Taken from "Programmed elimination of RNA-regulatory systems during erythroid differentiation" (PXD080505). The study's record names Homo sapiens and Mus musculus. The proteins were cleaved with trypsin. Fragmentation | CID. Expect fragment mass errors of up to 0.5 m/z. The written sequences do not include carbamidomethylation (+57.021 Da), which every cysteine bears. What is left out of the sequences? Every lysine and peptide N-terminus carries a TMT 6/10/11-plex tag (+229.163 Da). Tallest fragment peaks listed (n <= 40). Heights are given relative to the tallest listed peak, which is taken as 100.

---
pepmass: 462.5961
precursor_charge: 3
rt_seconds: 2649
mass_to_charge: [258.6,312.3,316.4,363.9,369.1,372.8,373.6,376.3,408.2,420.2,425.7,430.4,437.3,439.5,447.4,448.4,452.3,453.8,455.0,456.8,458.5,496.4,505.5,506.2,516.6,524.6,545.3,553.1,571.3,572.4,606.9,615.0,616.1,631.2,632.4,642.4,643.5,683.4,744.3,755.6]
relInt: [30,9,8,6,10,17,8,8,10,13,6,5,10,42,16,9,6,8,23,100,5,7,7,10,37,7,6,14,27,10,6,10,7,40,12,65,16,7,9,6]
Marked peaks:
y4++: 258.6
y2: 312.3
y5++: 316.4
y6-H2O++: 363.9
y6++: 372.8
y7++: 408.2
parent-H2O+++: 456.8
b2: 458.5
y4: 516.6
b3: 571.3
b3 13C: 572.4
y5: 631.2
y5 13C: 632.4
b4: 642.4
b4 13C: 643.5
y6: 744.3
b5: 755.6
Interpretation: EVLALDGFHR (confidence 99%)
Formula: C60[13C]4H101N16[15N]O17
Backbone bonds with an ion: 6 of 9
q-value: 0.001
Protein's organism: Mus musculus
Measured neutral mass: 1384.766 Da
Order not shown by the fragments: E1-V2, G7-F8, H9-R10